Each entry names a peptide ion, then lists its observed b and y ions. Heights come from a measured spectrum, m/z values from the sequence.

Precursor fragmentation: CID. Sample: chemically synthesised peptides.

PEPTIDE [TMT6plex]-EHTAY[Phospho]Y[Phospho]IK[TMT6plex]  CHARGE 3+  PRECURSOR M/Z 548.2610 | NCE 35
1) picco 188.642 int. 3 y1++
2) picco 245.184 int. 7 y2++
3) picco 248.639 int. 8 b2++
4) picco 299.163 int. 10 b3++
5) picco 334.682 int. 12 b4++
6) picco 359.213 int. 11 b1
7) picco 366.698 int. 1 y3++
8) picco 376.276 int. 93 y1
9) picco 456.197 int. 60 b5++
10) picco 488.213 int. 44 y4++
11) picco 489.360 int. 54 y2
12) picco 496.272 int. 37 b2
13) picco 523.732 int. 39 y5++
14) picco 574.256 int. 21 y6++
15) picco 577.712 int. 100 b6++
16) picco 597.319 int. 14 b3
17) picco 634.254 int. 8 b7++
18) picco 642.785 int. 3 y7++
19) picco 668.357 int. 22 b4
20) picco 732.389 int. 32 y3
21) picco 975.419 int. 22 y4
22) picco 1046.456 int. 3 y5

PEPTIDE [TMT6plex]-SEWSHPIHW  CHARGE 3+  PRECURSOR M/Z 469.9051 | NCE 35
1) picco 171.582 int. 1 y2++
2) picco 205.097 int. 22 y1
3) picco 276.650 int. 4 y4++
4) picco 317.202 int. 3 b1
5) picco 342.156 int. 16 y2
6) picco 345.180 int. 16 y5++
7) picco 388.696 int. 4 y6++
8) picco 428.711 int. 47 b5++
9) picco 446.245 int. 26 b2
10) picco 455.240 int. 24 y3
11) picco 477.238 int. 3 b6++
12) picco 481.735 int. 10 y7++
13) picco 533.780 int. 29 b7++
14) picco 546.257 int. 2 y8++
15) picco 552.293 int. 70 y4
16) picco 602.309 int. 100 b8++
17) picco 632.324 int. 11 b3
18) picco 689.352 int. 4 y5
19) picco 719.356 int. 34 b4
20) picco 776.384 int. 2 y6
21) picco 856.415 int. 12 b5
22) picco 1066.552 int. 5 b7

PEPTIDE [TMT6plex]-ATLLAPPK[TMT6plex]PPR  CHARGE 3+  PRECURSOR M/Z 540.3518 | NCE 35
1) picco 175.119 int. 5 y1
2) picco 301.207 int. 8 b1
3) picco 363.745 int. 2 y4++
4) picco 369.224 int. 11 y3
5) picco 402.255 int. 8 b2
6) picco 412.271 int. 10 y5++
7) picco 460.798 int. 100 y6++
8) picco 496.316 int. 25 y7++
9) picco 515.339 int. 29 b3
10) picco 552.858 int. 13 y8++
11) picco 609.400 int. 9 y9++
12) picco 625.915 int. 32 b8++
13) picco 628.423 int. 51 b4
14) picco 659.924 int. 18 y10++
15) picco 674.442 int. 4 b9++
16) picco 699.460 int. 65 b5
17) picco 722.968 int. 13 b10++
18) picco 726.482 int. 5 y4
19) picco 823.535 int. 19 y5
20) picco 893.566 int. 1 b7
21) picco 920.588 int. 38 y6
22) picco 991.625 int. 6 y7
23) picco 1104.709 int. 2 y8

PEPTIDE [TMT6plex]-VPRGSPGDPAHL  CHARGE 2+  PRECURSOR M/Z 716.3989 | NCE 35
1) picco 269.161 int. 10 y2
2) picco 305.153 int. 1 y6++
3) picco 329.239 int. 5 b1
4) picco 340.198 int. 1 y3
5) picco 437.251 int. 42 y4
6) picco 498.277 int. 87 b8++
7) picco 582.393 int. 6 b3
8) picco 650.852 int. 24 b11++
9) picco 706.352 int. 2 y7
10) picco 726.446 int. 2 b5
11) picco 850.405 int. 1 y9
12) picco 995.547 int. 100 b8
13) picco 1103.559 int. 9 y11
14) picco 1163.637 int. 8 b10

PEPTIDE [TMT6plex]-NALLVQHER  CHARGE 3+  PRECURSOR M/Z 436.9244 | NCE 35
1) picco 175.119 int. 15 y1
2) picco 221.114 int. 9 y3++
3) picco 285.143 int. 5 y4++
4) picco 304.162 int. 15 y2
5) picco 334.677 int. 33 y5++
6) picco 344.213 int. 3 b1
7) picco 391.219 int. 17 y6++
8) picco 415.250 int. 38 b2
9) picco 441.220 int. 10 y3
10) picco 447.761 int. 2 y7++
11) picco 483.280 int. 4 y8++
12) picco 503.306 int. 12 b7++
13) picco 528.334 int. 74 b3
14) picco 567.827 int. 17 b8++
15) picco 569.279 int. 94 y4
16) picco 641.418 int. 100 b4
17) picco 668.347 int. 37 y5
18) picco 740.487 int. 19 b5
19) picco 781.432 int. 10 y6
20) picco 868.545 int. 6 b6

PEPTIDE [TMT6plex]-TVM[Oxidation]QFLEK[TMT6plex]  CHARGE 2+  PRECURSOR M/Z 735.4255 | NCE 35
1) picco 376.276 int. 67 y1
2) picco 430.286 int. 33 b2
3) picco 618.402 int. 33 y3
4) picco 705.380 int. 100 b4
5) picco 1094.575 int. 33 b7

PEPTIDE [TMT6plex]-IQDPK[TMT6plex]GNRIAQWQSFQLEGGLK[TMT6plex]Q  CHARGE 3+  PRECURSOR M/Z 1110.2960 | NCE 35
1) picco 343.254 int. 1 b1
2) picco 471.313 int. 3 b2
3) picco 504.334 int. 2 y2
4) picco 586.340 int. 32 b3
5) picco 674.440 int. 2 y4
6) picco 731.461 int. 12 y5
7) picco 732.406 int. 3 y11++
8) picco 740.954 int. 1 b9++
9) picco 776.472 int. 2 b10++
10) picco 840.501 int. 2 b11++
11) picco 860.504 int. 6 y6
12) picco 924.994 int. 2 y14++
13) picco 933.541 int. 2 b12++
14) picco 973.588 int. 5 y7
15) picco 981.536 int. 1 y15++
16) picco 997.570 int. 4 b13++
17) picco 1040.651 int. 2 b5
18) picco 1059.587 int. 2 y16++
19) picco 1145.119 int. 2 y18++
20) picco 1178.650 int. 6 b16++
21) picco 1211.715 int. 1 b7
22) picco 1235.192 int. 4 b17++
23) picco 1248.715 int. 3 y9
24) picco 1299.713 int. 16 b18++
25) picco 1323.748 int. 1 y19++
26) picco 1328.224 int. 1 b19++
27) picco 1335.747 int. 4 y10
28) picco 1356.735 int. 2 b20++
29) picco 1372.274 int. 100 y20++
30) picco 1413.277 int. 3 b21++
31) picco 1429.787 int. 2 y21++
32) picco 1463.806 int. 1 y11
33) picco 1493.817 int. 2 y22++
34) picco 1551.937 int. 1 b10
35) picco 1649.885 int. 1 y12

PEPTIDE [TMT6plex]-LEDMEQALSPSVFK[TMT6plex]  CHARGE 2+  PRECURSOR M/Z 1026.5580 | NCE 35
1) picco 343.254 int. 5 b1
2) picco 376.276 int. 16 y1
3) picco 472.297 int. 11 b2
4) picco 523.344 int. 26 y2
5) picco 587.324 int. 57 b3
6) picco 622.413 int. 7 y3
7) picco 709.445 int. 5 y4
8) picco 718.364 int. 11 b4
9) picco 806.497 int. 100 y5
10) picco 847.407 int. 32 b5
11) picco 893.529 int. 68 y6
12) picco 975.465 int. 38 b6
13) picco 1006.613 int. 33 y7
14) picco 1046.503 int. 45 b7
15) picco 1077.651 int. 25 y8
16) picco 1159.587 int. 58 b8
17) picco 1205.709 int. 16 y9
18) picco 1246.619 int. 53 b9
19) picco 1334.752 int. 9 y10
20) picco 1430.703 int. 4 b11
21) picco 1465.792 int. 34 y11
22) picco 1529.772 int. 6 b12
23) picco 1580.819 int. 6 y12
24) picco 1676.840 int. 7 b13
25) picco 1709.862 int. 4 y13

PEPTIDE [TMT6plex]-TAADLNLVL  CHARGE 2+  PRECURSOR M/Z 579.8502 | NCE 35
1) picco 231.170 int. 33 y2
2) picco 458.297 int. 11 y4
3) picco 815.446 int. 22 b6
4) picco 928.530 int. 100 b7

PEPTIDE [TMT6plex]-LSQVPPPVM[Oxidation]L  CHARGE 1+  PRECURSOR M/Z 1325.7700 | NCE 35
1) picco 430.286 int. 2 b2
2) picco 475.258 int. 3 y4
3) picco 558.345 int. 14 b3
4) picco 572.311 int. 7 y5
5) picco 657.413 int. 50 b4
6) picco 669.364 int. 100 y6
7) picco 754.466 int. 6 b5
8) picco 768.432 int. 3 y7
9) picco 851.519 int. 1 b6
10) picco 1047.640 int. 8 b8
11) picco 1194.675 int. 13 b9